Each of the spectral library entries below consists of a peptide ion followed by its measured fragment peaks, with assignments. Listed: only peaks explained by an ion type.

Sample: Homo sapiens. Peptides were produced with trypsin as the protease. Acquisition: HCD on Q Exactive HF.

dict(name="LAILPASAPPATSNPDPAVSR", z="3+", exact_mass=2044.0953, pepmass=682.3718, mzs=[141.103, 157.133, 169.097, 175.119, 185.092, 185.129, 213.087, 238.118, 256.129, 262.151, 265.158, 266.150, 298.213, 327.165, 367.198, 371.199, 383.301, 411.297, 529.309, 568.274, 644.331, 645.820, 646.320, 654.831, 737.450, 741.390, 855.434, 1211.598, 1308.656], intensities=[0.072, 0.070, 0.107, 0.114, 0.054, 0.275, 0.067, 0.054, 0.061, 0.044, 0.056, 0.063, 0.415, 0.047, 0.063, 0.062, 0.044, 0.058, 1.000, 0.078, 0.055, 0.040, 0.042, 0.243, 0.055, 0.456, 0.086, 0.094, 0.108], label=["int PA-28", "a_2", "int PA", "y_1", "int PD-28", "b_2", "int PD", "int PAS-18", "int PAS", "y_2", "y_5^2", "int APP", "b_3", "int PASA", "int PPAT", "y_7^2", "a_4", "b_4", "y_5", "int PPATSN", "y_6", "y_13-18^2", "y_13-17^2", "y_13^2", "b_8", "y_7", "y_8", "y_12", "y_13"])
Probability correct: 99%

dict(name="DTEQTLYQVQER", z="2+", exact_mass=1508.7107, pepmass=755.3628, mzs=[136.076, 175.119, 189.087, 199.071, 212.103, 217.082, 228.133, 230.113, 240.098, 258.107, 304.161, 325.187, 328.114, 341.147, 343.197, 346.124, 359.155, 415.192, 432.220, 531.289, 557.219, 573.798, 575.231, 642.317, 659.347, 670.301, 822.411, 935.496, 1036.542, 1146.584, 1147.575, 1164.602, 1293.655], intensities=[0.153, 0.233, 0.141, 0.241, 0.095, 0.142, 0.033, 0.078, 0.180, 0.115, 0.083, 0.046, 0.203, 0.096, 0.062, 0.075, 0.075, 0.031, 0.252, 0.276, 0.135, 0.070, 0.110, 0.066, 0.446, 0.071, 1.000, 0.541, 0.600, 0.032, 0.080, 0.236, 0.056], label=["imm. Y", "y_1", "a_2", "b_2-18", "int QT-18", "b_2", "int QV", "int QT", "int EQ-18", "int EQ", "y_2", "int QTL-18", "b_3-18", "int TEQ-18", "int QTL", "b_3", "int TEQ", "y_3-17", "y_3", "y_4", "b_5-18", "y_9-18^2", "b_5", "y_5-17", "y_5", "b_6-18", "y_6", "y_7", "y_8", "y_9-18", "y_9-17", "y_9", "y_10"])
Probability correct: 99%

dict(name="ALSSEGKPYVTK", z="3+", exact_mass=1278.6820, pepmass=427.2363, mzs=[102.055, 129.102, 130.086, 136.076, 147.076, 147.113, 157.061, 157.134, 173.128, 175.072, 185.130, 186.124, 189.086, 199.071, 201.123, 217.082, 230.149, 233.128, 244.165, 248.160, 261.123, 347.229, 360.190, 452.251, 504.769, 510.291, 539.281, 548.288, 589.334, 607.344, 735.432, 792.453, 903.487, 921.497], intensities=[0.230, 0.892, 0.207, 0.266, 0.167, 0.313, 0.031, 1.000, 0.069, 0.145, 0.220, 0.217, 0.040, 0.027, 0.037, 0.040, 0.043, 0.027, 0.039, 0.226, 0.094, 0.042, 0.097, 0.121, 0.099, 0.027, 0.070, 0.254, 0.032, 0.409, 0.027, 0.175, 0.042, 0.075], label=["imm. E", "y_1-18", "y_1-17", "imm. Y", "int SS-28", "y_1", "int SS-18", "a_2", "int LS-28", "int SS", "b_2", "int GK", "int SE-28", "int SE-18", "int LS", "int SE", "y_2-18", "int PY-28", "a_3", "y_2", "int PY", "y_3", "int PYV", "y_8-18^2", "y_9^2", "y_4", "y_10-18^2", "y_10^2", "y_5-18", "y_5", "y_6", "y_7", "y_8-18", "y_8"])
Probability correct: 99%

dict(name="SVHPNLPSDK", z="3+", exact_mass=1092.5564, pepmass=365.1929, mzs=[84.081, 86.096, 87.055, 110.071, 129.102, 130.086, 147.113, 159.113, 212.102, 223.616, 237.134, 244.129, 262.139, 282.107, 300.118, 306.154, 324.166, 349.171, 446.225, 535.262], intensities=[0.253, 1.000, 0.035, 0.730, 0.264, 0.134, 0.238, 0.123, 0.052, 0.125, 0.038, 0.027, 0.173, 0.028, 0.109, 0.153, 0.423, 0.274, 0.443, 0.306], label=["imm. K-17", "imm. L/I", "imm. N", "imm. H", "y_1-18", "y_1-17", "y_1", "a_2", "int PN", "y_4^2", "int VH", "y_2-18", "y_2", "int PSD-18", "int PSD", "b_3-18", "b_3", "y_3", "y_4", "b_5"])
Probability correct: 99%

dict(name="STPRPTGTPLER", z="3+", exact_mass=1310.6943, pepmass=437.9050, mzs=[102.055, 112.087, 161.092, 175.119, 189.087, 254.161, 257.652, 304.159, 417.246, 497.273, 509.281, 513.788, 514.298, 553.310, 553.804, 562.315, 610.332, 697.364, 870.469], intensities=[0.023, 0.024, 0.339, 0.235, 0.165, 0.195, 0.176, 0.033, 0.119, 0.029, 0.062, 0.021, 0.305, 0.081, 0.061, 1.000, 0.060, 0.025, 0.237], label=["imm. E", "imm. R-17", "a_2", "y_1", "b_2", "int PR", "y_4^2", "y_2", "y_3", "y_4-17", "int PRPTG", "y_9^2", "y_4", "y_10-18^2", "y_10-17^2", "y_10^2", "int PRPTGT", "b_7", "y_8"])
Probability correct: 99%